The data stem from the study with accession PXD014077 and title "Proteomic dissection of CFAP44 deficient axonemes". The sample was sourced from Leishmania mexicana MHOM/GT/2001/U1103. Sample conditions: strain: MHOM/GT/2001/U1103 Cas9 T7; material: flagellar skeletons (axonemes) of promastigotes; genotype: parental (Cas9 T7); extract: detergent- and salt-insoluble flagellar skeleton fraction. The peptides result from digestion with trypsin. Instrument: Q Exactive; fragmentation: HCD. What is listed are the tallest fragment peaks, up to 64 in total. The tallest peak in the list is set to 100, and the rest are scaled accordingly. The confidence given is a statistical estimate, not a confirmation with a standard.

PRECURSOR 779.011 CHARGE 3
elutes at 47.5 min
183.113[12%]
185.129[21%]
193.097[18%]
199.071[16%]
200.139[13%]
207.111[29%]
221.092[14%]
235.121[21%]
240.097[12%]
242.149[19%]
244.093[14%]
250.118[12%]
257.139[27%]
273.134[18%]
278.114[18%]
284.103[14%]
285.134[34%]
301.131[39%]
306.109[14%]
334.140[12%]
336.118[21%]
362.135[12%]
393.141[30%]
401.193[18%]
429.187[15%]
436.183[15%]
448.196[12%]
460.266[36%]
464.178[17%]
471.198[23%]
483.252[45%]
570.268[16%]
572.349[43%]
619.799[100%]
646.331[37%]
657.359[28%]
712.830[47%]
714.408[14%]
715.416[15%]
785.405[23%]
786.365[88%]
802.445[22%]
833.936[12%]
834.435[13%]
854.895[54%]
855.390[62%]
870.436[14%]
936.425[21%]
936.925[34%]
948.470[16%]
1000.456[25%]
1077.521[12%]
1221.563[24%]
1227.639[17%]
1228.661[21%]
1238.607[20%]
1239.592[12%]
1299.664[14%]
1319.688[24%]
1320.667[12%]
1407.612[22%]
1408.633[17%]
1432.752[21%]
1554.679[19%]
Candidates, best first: {"DGYGAYHFADGSEYRGEWVR": "confident"}
Calculated mass: 2334.0090 Da; Matched intensity: 62%; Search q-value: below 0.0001; From protein: MORN repeat-containing protein (LMXM_03_0970, E9AJY1); Protein's organism: Leishmania mexicana; Observed mass: 2334.011 Da
Identified fragments:
460.27	y3
646.33	y5
483.25	y7 2+
619.80	y10 2+
712.83	y12 2+
786.37	y13 2+
854.90	y14 2+
936.43	y15 2+
1000.46	y17 2+
336.12	b3
393.14	b4
464.18	b5
785.41	y6-NH3
948.47	y7-NH3
1077.52	y8-NH3
1221.56	y10-NH3
436.18	a5
193.10	internal GY-CO
221.09	internal GY
244.09	internal ADG
257.14	internal HF-CO
273.13	internal YH-CO
278.11	internal GYG
285.13	internal HF
301.13	internal YH
334.14	internal FAD
429.19	internal GAYH
448.20	internal YHF
471.20	internal HFAD
855.39	y14 2+ M+1
936.93	y15 2+ M+1